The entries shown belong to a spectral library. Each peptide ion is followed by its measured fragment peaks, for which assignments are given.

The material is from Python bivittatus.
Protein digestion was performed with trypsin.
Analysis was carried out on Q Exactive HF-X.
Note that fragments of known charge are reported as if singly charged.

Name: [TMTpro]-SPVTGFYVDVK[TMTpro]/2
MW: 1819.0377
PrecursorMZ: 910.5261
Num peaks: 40
110.07 6
136.08 7 immonium Y
230.17 25
233.18 11
305.21 23 tag ion
323.22 7
364.25 17 a1
392.25 91 b1
418.30 19
451.32 49 y1
531.38 16
550.39 57 y2
560.37 13 a3
588.37 28 b3
632.43 8
665.33 6 internal PVTGFY
665.42 32 y3
689.42 15 b4
746.44 11 b5
764.48 19 y4
846.56 32
865.51 9 a6
879.42 10
893.51 21 b6
927.55 19 y5
1028.57 6 a7
1056.57 21 b7
1074.62 6 y6
1131.64 17 y7
1155.64 15 b8
1232.68 17 y8
1270.66 40 b9
1272.68 7
1369.73 10 b10
1428.81 31 y10
1645.91 5
1658.91 28
1663.92 65
1802.03 6
1820.04 100 parent
Probability correct: 0.99

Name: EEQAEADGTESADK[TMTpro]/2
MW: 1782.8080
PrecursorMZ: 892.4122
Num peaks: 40
183.08 10 internal AE-H2O
200.10 13 internal QA
201.09 28 internal AE
230.17 8
231.10 9 a2
240.10 10 internal EQ-H2O
241.08 35 b2-H2O
258.11 15 internal EQ
259.09 15 b2
305.21 8 tag ion
311.14 13 internal EQA-H2O
312.12 17
329.15 16 internal EQA
351.13 7
357.14 7
369.14 100 b3-H2O
387.15 31 b3
388.29 7
395.16 10
423.15 7
440.18 43 b4-H2O
451.32 74 y1
458.19 18 b4
566.35 52 y2
569.22 11 b5-H2O
587.23 10 b5
637.38 36 y3
724.42 70 y4
835.45 9 y5-H2O
853.46 44 y5
954.51 19 y6
993.52 13 y7-H2O
1011.53 77 y7
1108.54 10 y8-H2O
1126.55 59 y8
1179.58 13 y9-H2O
1197.59 59 y9
1308.62 12 y10-H2O
1326.63 22 y10
1397.67 13 y11
Probability correct: 0.99